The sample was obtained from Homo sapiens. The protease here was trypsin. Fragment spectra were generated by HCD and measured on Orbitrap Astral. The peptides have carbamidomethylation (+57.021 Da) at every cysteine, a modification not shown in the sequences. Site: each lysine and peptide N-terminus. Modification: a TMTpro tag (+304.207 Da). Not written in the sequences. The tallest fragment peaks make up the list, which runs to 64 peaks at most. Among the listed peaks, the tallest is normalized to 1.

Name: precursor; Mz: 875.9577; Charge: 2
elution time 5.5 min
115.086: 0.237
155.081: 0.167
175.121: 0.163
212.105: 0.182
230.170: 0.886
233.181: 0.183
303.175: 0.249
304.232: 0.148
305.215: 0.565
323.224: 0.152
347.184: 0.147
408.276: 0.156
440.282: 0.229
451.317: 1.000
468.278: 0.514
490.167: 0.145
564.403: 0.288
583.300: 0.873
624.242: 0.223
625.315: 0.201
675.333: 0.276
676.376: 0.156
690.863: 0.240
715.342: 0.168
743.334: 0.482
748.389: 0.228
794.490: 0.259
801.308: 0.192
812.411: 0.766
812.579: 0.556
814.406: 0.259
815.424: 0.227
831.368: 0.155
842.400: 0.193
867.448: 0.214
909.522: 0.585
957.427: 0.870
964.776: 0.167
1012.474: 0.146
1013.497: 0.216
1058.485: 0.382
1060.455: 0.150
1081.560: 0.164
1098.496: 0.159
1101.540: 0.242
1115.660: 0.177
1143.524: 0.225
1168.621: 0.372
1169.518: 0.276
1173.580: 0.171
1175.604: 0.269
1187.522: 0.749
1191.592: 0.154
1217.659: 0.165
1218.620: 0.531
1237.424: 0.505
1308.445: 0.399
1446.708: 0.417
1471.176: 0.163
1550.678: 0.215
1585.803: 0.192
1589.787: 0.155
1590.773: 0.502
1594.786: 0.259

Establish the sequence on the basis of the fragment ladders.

The precursor appears at m/z 875.9577 with charge 2+; its neutral mass is 1749.901 Da.

Start at 19.018 (water plus a proton) and follow the y series from the C-terminus:
y1 451.317: +432.299 = K(+304.21)
y2 564.403: +113.086 = L/I
y4 794.490: +230.087 = a gap (could be E + T, in either order)
y5 909.522: +115.032 = D
y7 1168.621: +259.099 = a gap (could be C(+57.02) + V, or M + Q, in either order)
MH+ exceeds the last y ion by 582.29, corresponding to a gap (could be D + Y, or M + M(+15.99), after taking off the terminal +304.21, in either order)

b ions in order from the N-terminus, measured from a proton (1.007):
b1 468.278: +467.271 = Y with the terminal +304.21
b2 583.300: +115.022 = D
b3 743.334: +160.034 = C(+57.02)
b4 842.400: +99.066 = V
b5 957.427: +115.027 = D
b6 1058.485: +101.058 = T
b7 1187.522: +129.037 = E
The gap from the last b ion to the whole peptide (MH+, less water) is 545.38, which corresponds to a gap (could be K(+304.21) + L/I, in either order)

The matching sequence is YDCVDTEIK, which has a calculated mass of 1749.910 Da. The steps do not tell L from I, so the letters chosen there are not shown by the ladders.

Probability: 0.99
Fragment annotation: tag ion = 305.215; a1 = 440.282; y1 = 451.317; b1 = 468.278; y2 = 564.403; b2 = 583.300; a3 = 715.342; b3 = 743.334; y4 = 794.490; a4 = 814.406; b4 = 842.400; prec-NH3++ = 867.448; y5 = 909.522; b5 = 957.427; b6 = 1058.485; y7 = 1168.621; b7-H2O = 1169.518; b7 = 1187.522